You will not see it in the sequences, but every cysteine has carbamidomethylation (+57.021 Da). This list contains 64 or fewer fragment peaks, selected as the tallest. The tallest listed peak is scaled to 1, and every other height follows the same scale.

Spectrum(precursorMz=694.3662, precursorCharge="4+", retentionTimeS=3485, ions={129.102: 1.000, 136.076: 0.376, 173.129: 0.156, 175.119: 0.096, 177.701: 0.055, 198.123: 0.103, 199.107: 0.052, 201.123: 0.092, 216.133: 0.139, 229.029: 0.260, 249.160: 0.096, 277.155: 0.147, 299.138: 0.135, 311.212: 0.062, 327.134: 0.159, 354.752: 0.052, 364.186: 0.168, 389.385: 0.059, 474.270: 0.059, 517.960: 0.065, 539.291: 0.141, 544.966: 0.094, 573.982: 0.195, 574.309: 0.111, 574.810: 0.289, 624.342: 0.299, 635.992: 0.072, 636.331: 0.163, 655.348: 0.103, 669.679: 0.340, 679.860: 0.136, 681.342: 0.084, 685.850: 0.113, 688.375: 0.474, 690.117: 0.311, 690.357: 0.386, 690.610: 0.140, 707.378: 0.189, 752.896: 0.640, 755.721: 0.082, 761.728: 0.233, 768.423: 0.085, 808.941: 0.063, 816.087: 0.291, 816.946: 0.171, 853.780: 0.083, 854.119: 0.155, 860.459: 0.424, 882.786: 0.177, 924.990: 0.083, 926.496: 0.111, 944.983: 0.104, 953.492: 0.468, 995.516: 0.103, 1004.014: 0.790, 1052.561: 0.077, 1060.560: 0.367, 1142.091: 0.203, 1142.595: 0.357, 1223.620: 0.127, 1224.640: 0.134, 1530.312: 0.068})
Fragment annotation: {"y1": 175.119, "y9(2+)": 539.291, "y10(2+)": 574.810, "y11(2+)": 624.342, "y12(2+)": 688.375, "y13(2+)": 752.896, "y14(2+)": 816.946, "y14(3+)": 544.966, "y15(2+)": 860.459, "y15(3+)": 573.982, "y16(2+)": 924.990, "y17(2+)": 953.492, "y17(3+)": 635.992, "y18(2+)": 1004.014, "y18(3+)": 669.679, "y19(2+)": 1060.560, "y19(3+)": 707.378, "y20(2+)": 1142.091, "y20(3+)": 761.728, "y21(2+)": 1223.620, "y21(3+)": 816.087, "y22(3+)": 853.780, "y23(3+)": 882.786, "b2": 216.133, "b5": 655.348, "b6": 768.423, "b8": 926.496, "y12-NH3(2+)": 679.860, "y17-NH3(2+)": 944.983, "y18-NH3(2+)": 995.516, "b2-H2O": 198.123, "b2-NH3": 199.107, "b3-H2O": 311.212, "b4-H2O": 474.270, "precursor-NH3(4+)": 690.117, "SI-CO internal": 173.129, "SI internal": 201.123, "IY-CO internal": 249.160, "IY internal": 277.155, "YY-CO internal": 299.138, "YY internal": 327.134, "SIY internal": 364.186, "Imm-Y": 136.076, "y17(3+) M+1": 636.331, "y22(3+) M+1": 854.119, "y20(2+) M+1": 1142.595}
Candidate: KSIYYITGESKEQVANSAFVERVR [99%]
PTMs: none
Calculated mass: 2773.4399 Da
Precursor mass error: -1.5 ppm
Intensity explained: 78%
Bonds covered: 16 of 23
Organism: Homo sapiens
Residues whose order the peaks leave open: N16-V23

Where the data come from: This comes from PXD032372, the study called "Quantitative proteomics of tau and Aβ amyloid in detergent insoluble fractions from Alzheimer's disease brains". The material is from Homo sapiens. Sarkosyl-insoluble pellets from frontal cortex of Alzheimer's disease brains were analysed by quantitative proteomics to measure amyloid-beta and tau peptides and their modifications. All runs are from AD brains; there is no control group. Recorded for this sample: material: frontal cortex; clinical group: Alzheimer's disease. The digest was prepared with Lys-N. Fragmentation by HCD; spectra measured on Orbitrap Eclipse.